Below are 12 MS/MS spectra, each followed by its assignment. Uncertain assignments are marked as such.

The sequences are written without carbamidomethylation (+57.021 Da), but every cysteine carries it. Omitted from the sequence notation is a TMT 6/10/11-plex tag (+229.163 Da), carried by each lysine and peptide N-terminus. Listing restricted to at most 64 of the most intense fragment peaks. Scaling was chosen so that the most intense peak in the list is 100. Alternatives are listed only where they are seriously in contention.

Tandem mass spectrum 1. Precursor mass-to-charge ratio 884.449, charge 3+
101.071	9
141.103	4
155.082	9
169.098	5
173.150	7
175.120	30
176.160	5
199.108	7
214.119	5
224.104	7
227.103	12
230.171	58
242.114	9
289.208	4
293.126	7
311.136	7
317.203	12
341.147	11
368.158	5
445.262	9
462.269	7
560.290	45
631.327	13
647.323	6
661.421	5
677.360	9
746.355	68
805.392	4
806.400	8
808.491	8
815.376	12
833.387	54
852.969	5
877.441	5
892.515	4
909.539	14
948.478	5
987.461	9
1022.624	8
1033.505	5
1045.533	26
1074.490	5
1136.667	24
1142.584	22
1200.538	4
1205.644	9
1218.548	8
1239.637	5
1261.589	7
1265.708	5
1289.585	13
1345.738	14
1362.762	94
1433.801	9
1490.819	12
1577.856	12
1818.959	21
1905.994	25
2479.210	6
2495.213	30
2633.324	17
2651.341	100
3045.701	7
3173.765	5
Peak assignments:
101.071 Q immonium
141.103 int AP-CO
155.082 int PG
169.098 int AP
175.120 y1
199.108 int PE-CO
224.104 int SPG-H2O
227.103 int PE
230.171 tag ion
242.114 int SPG
289.208 a1
317.203 b1
341.147 int PEN
445.262 b2
560.290 b3
631.327 b4
661.421 y3
746.355 b5
805.392 a6
808.491 y4
815.376 b6-H2O
833.387 b6
892.515 y5-NH3
909.539 y5
987.461 b8
1022.624 y6
1074.490 b9
1136.667 y7
1200.538 b11-H2O
1218.548 b11
1261.589 a12
1265.708 y8
1289.585 b12
1345.738 y9-NH3
1362.762 y9
1433.801 y10
1490.819 y11
1577.856 y12
1818.959 y15
1905.994 y16
2651.341 precursor
Best hit: SQDADSPGSSGAPENLTFKER [secure, 99%]

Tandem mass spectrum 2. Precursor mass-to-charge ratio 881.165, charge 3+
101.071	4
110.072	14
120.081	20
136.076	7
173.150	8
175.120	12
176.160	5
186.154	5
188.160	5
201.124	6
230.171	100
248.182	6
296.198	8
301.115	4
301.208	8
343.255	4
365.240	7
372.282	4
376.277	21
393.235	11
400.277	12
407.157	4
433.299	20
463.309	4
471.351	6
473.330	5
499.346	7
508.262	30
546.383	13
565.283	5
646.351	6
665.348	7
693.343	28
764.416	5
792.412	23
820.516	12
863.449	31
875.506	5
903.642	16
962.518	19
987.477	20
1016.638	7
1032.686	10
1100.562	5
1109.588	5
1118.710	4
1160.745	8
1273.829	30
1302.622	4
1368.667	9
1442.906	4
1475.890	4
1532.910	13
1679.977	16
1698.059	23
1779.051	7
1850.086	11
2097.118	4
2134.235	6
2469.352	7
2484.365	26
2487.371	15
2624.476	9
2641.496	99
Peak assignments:
101.071 Q immonium
120.081 F immonium
136.076 Y immonium
230.171 tag ion
301.115 int DGQ
365.240 a1
376.277 y1
393.235 b1
407.157 int FGSD
433.299 y2
471.351 int KL
508.262 b2
546.383 y3
565.283 b3
665.348 a4
693.343 b4
764.416 a5
792.412 b5
863.449 b6
903.642 y4
962.518 b7
1032.686 y5
1109.588 b8
1160.745 y6
1273.829 y7
1368.667 b11
1475.890 y9
1532.910 y10
1679.977 y11
1779.051 y12
1850.086 y13
2134.235 y16
2641.496 precursor
Best hit: YDGQVAVFGSDLQEKLGK [secure, 99%]

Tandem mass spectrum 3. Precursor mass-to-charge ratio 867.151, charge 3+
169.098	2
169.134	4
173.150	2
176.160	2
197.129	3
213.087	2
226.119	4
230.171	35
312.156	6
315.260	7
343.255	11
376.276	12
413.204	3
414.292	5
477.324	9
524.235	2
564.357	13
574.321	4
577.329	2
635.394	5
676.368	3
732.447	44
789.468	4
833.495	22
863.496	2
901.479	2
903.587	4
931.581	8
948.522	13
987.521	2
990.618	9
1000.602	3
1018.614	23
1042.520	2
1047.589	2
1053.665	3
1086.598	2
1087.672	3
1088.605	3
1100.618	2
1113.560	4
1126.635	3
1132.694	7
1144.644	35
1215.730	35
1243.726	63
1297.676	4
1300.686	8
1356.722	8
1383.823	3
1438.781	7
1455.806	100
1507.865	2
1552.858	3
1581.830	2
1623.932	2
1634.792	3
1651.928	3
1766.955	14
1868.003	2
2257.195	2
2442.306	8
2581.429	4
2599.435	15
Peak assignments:
169.098 int PA
169.134 int PV-CO
197.129 int PV
213.087 int PD
226.119 int PQ
230.171 tag ion
312.156 int DPV
315.260 a1
343.255 b1
376.276 y1
413.204 int PVDT
414.292 b2
477.324 y2
524.235 int PDPVD
564.357 y3
574.321 b3
635.394 y4
676.368 int ACKS
732.447 y5
833.495 y6
903.587 a4
931.581 b4
948.522 y7
990.618 a5
1000.602 b5-H2O
1018.614 b5
1047.589 y8
1126.635 y9-H2O
1144.644 y9
1215.730 a7
1243.726 b7
1356.722 y11
1438.781 b9-NH3
1455.806 b9
1552.858 b10
1581.830 y13
1623.932 a11
1651.928 b11
1766.955 b12
1868.003 b13
2257.195 y17
2599.435 precursor
Best hit: IACKSPQPDPVDTPASTK [secure, 99%]

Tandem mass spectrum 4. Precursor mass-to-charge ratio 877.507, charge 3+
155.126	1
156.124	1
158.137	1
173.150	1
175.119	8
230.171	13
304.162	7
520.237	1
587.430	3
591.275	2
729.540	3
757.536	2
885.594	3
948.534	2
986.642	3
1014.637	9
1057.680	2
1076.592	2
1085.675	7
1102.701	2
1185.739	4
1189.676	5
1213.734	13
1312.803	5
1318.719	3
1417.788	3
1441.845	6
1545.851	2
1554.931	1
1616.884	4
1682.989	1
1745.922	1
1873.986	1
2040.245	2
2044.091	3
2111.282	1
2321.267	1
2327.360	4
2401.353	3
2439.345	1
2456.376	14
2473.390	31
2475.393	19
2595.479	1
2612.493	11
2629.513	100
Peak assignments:
175.119 y1
230.171 tag ion
304.162 y2
520.237 y4
587.430 b1
591.275 y5
729.540 a3
757.536 b3
885.594 b4
948.534 y6
986.642 a5
1014.637 b5
1057.680 a6
1076.592 y7
1085.675 b6
1185.739 a7
1189.676 y8
1213.734 b7
1312.803 b8
1318.719 y9
1417.788 y10
1441.845 b9
1545.851 y11
1554.931 b10
1616.884 y12
1682.989 b11
1745.922 y13
1873.986 y14
2040.245 b12
2044.091 y16
2111.282 b13
2327.360 b15
Best hit: KGIQEAQVELQKASEER [secure, 99%]

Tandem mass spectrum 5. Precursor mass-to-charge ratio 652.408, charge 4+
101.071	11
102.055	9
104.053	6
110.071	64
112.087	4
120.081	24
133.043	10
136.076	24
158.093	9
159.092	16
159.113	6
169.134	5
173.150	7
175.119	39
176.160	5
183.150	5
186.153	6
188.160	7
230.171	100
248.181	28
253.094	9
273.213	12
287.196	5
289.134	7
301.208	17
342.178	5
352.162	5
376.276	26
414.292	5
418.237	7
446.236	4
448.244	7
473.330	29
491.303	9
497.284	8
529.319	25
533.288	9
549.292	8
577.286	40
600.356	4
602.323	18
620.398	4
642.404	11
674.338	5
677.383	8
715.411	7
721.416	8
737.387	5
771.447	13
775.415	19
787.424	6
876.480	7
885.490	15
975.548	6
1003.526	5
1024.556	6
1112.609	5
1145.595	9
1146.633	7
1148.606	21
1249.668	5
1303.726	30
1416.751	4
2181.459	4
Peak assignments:
104.053 M immonium
230.171 tag ion
273.213 a1
301.208 b1
376.276 y1
600.356 b4
Best hit: AALDKATVLLSMSKGGK [uncertain, 60%]

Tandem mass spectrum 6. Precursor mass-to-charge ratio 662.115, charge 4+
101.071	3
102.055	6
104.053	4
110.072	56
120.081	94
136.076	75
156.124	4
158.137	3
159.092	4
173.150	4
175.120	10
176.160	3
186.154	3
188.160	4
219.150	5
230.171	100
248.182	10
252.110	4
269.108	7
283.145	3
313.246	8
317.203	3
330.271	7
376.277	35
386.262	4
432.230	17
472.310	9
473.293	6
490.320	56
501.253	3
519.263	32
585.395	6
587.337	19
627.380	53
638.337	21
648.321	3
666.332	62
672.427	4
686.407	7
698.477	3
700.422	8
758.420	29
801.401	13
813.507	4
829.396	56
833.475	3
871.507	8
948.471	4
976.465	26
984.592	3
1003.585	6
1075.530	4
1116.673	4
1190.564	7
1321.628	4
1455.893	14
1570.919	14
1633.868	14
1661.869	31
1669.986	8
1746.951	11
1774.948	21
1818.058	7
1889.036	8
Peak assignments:
104.053 M immonium
110.072 H immonium
120.081 F immonium
136.076 Y immonium
230.171 tag ion
252.110 int HN
269.108 int MH
317.203 b1
376.277 y1
432.230 b2
472.310 y2-H2O
473.293 y2-NH3
490.320 y2
501.253 b3-H2O
519.263 b3
585.395 int NKL
587.337 int DNK
627.380 y3
638.337 a4
648.321 b4-H2O
666.332 b4
686.407 int VDNK
698.477 int NKLI
700.422 int DNKL
758.420 y4
801.401 a5
829.396 b5
871.507 y5
948.471 a6
976.465 b6
984.592 y6
1075.530 b7
1190.564 b8
1455.893 y8
1570.919 y9
1633.868 a10
1661.869 b10
1669.986 y10
1746.951 a11
1774.948 b11
Best hit: SDSFYFVDNKLIMHNK [secure, 99%]

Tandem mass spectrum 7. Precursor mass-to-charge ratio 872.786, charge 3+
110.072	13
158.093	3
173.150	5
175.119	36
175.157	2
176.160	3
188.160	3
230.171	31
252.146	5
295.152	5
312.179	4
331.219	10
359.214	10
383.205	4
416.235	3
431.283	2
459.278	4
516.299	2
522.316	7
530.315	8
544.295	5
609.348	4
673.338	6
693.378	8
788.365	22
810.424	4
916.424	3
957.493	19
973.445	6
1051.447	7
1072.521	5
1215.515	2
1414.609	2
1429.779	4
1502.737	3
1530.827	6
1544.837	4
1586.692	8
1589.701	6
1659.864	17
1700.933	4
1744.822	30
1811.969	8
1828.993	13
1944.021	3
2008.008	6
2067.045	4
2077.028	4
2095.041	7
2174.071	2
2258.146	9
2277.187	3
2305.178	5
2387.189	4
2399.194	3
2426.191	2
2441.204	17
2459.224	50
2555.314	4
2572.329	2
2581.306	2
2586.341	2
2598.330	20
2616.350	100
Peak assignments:
110.072 H immonium
158.093 y1-NH3
175.119 y1
230.171 tag ion
295.152 y2-NH3
312.179 y2
331.219 a1
359.214 b1
416.235 b2
516.299 a3
522.316 y4
544.295 b3
609.348 y5
673.338 b4
788.365 b5
810.424 y7
916.424 b6
957.493 y8
973.445 b7
1072.521 y9
1429.779 y10
1530.827 y11
1544.837 b10
1659.864 b11
1700.933 y13
1811.969 y14-NH3
1828.993 y14
1944.021 y15
2008.008 b14
2067.045 a15
2077.028 b15-H2O
2095.041 b15
2174.071 b16-H2O
2258.146 y18
2277.187 a17
2305.178 b17
2616.350 precursor
Best hit: EGQEDQGLTKDFSNSPLHR [secure, 99%]

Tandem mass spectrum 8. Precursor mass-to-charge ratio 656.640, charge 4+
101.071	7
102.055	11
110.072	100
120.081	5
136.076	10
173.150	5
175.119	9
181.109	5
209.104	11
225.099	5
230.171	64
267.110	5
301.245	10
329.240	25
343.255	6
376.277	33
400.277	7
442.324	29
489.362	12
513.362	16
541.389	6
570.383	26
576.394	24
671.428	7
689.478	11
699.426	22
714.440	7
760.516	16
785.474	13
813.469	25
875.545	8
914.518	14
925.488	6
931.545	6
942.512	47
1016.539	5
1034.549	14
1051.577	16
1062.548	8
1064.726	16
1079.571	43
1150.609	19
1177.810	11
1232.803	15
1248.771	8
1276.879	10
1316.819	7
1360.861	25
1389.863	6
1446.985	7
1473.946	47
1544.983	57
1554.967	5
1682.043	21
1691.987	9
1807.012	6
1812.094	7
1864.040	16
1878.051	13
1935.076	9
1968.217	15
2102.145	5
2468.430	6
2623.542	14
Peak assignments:
101.071 Q immonium
102.055 E immonium
110.072 H immonium
181.109 int HA-CO
209.104 int HA
230.171 tag ion
267.110 int EH
301.245 a1
329.240 b1
376.277 y1
442.324 b2
489.362 y2
570.383 b3
576.394 y3
671.428 a4
689.478 y4
699.426 b4
714.440 int LQKD
760.516 y5
785.474 a5
813.469 b5
875.545 y6
914.518 a6
925.488 b6-NH3
942.512 b6
1051.577 a7
1062.548 b7-NH3
1079.571 b7
1150.609 b8
1232.803 y7
1360.861 y8
1473.946 y9
1544.983 y10
1682.043 y11
1864.040 b12
1935.076 b13
2623.542 precursor
Best hit: VIQENEHALQKDALSIK [secure, 99%]

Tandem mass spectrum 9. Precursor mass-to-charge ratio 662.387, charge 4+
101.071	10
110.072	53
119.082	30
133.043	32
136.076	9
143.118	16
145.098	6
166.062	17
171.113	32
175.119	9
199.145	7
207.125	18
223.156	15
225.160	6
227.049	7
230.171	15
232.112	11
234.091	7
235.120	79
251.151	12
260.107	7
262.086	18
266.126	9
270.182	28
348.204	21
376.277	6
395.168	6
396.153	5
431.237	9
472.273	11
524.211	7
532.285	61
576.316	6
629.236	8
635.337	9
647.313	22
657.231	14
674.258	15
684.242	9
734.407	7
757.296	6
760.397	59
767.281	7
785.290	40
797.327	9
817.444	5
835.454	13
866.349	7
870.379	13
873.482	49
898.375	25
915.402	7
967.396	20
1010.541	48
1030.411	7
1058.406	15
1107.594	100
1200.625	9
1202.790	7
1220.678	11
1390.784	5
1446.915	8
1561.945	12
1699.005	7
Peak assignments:
101.071 Q immonium
110.072 H immonium
136.076 Y immonium
230.171 tag ion
376.277 y1
472.273 b2
635.337 b3
734.407 b4
817.444 b5-H2O
835.454 b5
1200.625 b8
1202.790 y6
1446.915 y8
1561.945 y9
1699.005 y10
Best hit: NQYVTLHDMILKNIEK [probable, 90%]

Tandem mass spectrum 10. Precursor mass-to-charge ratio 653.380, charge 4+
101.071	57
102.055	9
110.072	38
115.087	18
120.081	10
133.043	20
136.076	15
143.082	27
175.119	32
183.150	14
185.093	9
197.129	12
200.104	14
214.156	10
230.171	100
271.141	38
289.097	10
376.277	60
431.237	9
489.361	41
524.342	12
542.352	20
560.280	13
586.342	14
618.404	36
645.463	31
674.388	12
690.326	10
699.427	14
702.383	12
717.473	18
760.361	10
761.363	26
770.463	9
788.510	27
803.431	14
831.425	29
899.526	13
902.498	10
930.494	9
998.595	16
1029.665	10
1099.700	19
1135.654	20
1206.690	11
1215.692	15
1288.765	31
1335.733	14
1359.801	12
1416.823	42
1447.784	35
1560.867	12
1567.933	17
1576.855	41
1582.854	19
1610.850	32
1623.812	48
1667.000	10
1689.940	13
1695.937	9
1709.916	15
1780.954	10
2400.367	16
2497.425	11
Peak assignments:
101.071 Q immonium
102.055 E immonium
136.076 Y immonium
230.171 tag ion
376.277 y1
489.361 y2
618.404 y3
717.473 y4
1709.916 b12
1780.954 b13
Best hit: TINLYYNNRTVQAIVELK [probable, 90%]

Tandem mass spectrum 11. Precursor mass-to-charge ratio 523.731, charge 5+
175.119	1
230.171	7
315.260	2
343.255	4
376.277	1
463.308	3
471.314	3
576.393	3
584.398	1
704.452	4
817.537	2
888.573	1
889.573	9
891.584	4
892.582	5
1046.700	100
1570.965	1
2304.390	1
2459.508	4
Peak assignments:
175.119 y1
230.171 tag ion
471.314 b3
Best hit: AGLAADKKEFKPLPGR [uncertain, 60%]

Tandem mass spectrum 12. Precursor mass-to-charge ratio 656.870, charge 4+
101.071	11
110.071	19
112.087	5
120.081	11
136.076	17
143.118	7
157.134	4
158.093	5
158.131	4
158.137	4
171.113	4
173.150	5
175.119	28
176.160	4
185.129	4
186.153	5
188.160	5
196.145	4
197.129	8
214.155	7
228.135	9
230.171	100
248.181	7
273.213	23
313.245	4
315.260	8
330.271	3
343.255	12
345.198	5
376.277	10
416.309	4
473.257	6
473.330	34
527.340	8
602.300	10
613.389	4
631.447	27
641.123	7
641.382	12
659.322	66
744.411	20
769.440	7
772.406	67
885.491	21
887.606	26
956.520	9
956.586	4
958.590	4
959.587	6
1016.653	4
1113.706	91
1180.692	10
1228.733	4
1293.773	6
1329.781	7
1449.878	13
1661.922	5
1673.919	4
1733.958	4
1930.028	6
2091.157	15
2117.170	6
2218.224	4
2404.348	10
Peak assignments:
101.071 Q immonium
112.087 R-NH3 immonium
136.076 Y immonium
158.093 y1-NH3
175.119 y1
230.171 tag ion
315.260 a1
343.255 b1
416.309 a2
527.340 b3-CH4SO
631.447 y3
769.440 b5-CH4SO
1180.692 y8
1293.773 y9
1449.878 y10
1661.922 y12-NH3
1930.028 b15-CH4SO
2117.170 y16-CH4SO
2218.224 y17-CH4SO
Best hit: LTM(ox)QNLNDRLASYLDKVR [favoured, 75%]; alternatively ITM(ox)QNLNDRLASYLDKVR [outside chance, 15%]
Leucine and isoleucine cannot be told apart here.

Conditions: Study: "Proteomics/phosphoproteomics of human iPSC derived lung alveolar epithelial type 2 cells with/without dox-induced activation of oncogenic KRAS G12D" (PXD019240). Material from Homo sapiens was analysed. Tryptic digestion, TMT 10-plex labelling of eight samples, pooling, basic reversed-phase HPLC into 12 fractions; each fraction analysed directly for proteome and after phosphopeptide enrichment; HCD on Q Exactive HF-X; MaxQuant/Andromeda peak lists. Protein cleavage by trypsin. Note that the instrument was Q Exactive HF-X. Peaks come from MaxQuant's processed lists, in which most multiply charged fragments are given as 1+.